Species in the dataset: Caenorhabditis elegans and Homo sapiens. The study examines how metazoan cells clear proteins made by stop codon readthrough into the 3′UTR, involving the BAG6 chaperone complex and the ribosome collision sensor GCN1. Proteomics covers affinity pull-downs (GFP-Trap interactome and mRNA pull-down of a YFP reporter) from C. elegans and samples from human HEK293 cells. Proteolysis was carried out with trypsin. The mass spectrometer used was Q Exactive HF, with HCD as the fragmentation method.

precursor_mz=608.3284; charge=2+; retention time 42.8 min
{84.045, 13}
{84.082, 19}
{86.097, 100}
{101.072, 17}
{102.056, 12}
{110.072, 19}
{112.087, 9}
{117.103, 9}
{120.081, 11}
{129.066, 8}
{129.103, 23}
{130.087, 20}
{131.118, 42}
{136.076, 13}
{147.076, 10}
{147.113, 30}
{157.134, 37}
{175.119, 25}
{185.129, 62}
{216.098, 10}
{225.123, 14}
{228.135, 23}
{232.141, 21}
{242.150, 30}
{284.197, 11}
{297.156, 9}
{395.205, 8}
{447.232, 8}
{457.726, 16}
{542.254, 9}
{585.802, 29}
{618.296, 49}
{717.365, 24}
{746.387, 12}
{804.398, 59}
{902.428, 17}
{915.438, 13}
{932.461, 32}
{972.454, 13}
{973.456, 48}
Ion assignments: immonium Q-NH3 = 84.045, immonium L/I = 86.097, immonium Q = 101.072, immonium R-NH3 = 112.087, int GA = 129.066, a2+ = 157.134, y1+ = 175.119, b2+ = 185.129, int QS = 216.098, int VQ = 228.135, y2+ = 232.141, b3+ = 284.197, y5+ = 447.232, y10-H2O++ = 457.726, y7+ = 618.296, y8+ = 717.365, y9+ = 804.398, y10-NH3+ = 915.438, y10+ = 932.461
ID: ALVQSVGNGASGR
Estimated confidence: 0.99
Chemical formula: C49H86N18O18 | Monoisotopic mass: 1214.6367 Da | Error: +4.5 ppm | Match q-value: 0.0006 | From protein: Histone H1.2 (hil-2, P15796) | Organism: Caenorhabditis elegans | Precursor neutral mass: 1214.642 Da